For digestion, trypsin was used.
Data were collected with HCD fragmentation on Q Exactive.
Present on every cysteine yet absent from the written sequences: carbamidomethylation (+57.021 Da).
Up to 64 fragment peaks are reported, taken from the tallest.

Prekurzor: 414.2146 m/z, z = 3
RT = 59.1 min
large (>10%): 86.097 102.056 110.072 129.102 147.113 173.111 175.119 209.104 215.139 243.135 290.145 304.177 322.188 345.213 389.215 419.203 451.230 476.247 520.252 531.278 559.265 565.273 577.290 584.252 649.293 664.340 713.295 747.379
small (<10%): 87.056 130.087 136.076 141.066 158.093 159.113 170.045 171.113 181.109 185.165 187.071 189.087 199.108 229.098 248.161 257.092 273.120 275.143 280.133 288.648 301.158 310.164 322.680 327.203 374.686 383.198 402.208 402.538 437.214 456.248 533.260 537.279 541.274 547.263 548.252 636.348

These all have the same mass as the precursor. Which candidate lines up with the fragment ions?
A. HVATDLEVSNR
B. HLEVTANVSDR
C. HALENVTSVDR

C, peptide HALENVTSVDR. Matched b and y fragment ions: 1 for A, 4 for B and 11 for C.

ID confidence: 99%
Annotated peaks: 577.290 [y5], 86.097 [L/I immonium], 476.247 [y4], 565.273 [b5], 175.119 [y1], 110.072 [H immonium], 209.104 [b2], 102.056 [E immonium], 451.230 [b4], 389.215 [y3], 215.139 [int LE-CO], 664.340 [b6], 747.379 [b7-H2O], 322.188 [b3], 290.145 [y2], 304.177 [b3-H2O], 243.135 [int LE], 456.248 [int LENV], 273.120 [y2-NH3], 374.686 [b7-NH3++], 87.056 [N immonium], 636.348 [a6], 547.263 [b5-H2O], 537.279 [a5], 189.087 [int TS], 548.252 [b5-NH3], 383.198 [b7++], 158.093 [y1-NH3], 181.109 [a2]